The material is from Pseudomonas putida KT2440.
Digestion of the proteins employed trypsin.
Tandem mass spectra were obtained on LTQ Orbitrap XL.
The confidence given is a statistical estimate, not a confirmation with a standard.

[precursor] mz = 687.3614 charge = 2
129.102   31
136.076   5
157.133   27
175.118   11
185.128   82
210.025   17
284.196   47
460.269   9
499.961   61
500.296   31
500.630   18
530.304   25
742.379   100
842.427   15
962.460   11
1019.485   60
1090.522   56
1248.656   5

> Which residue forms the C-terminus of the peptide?
R, that is, arginine.

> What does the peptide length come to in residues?
It has 14 residues.

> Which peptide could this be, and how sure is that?
* ALVAGGYPDGQVAR: 0.99

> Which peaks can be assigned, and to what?
y1: 175.118
y5: 530.304
y7: 742.379
y9: 962.460
y10: 1019.485
y11: 1090.522
b2: 185.128
b3: 284.196
a2: 157.133
imm. Y: 136.076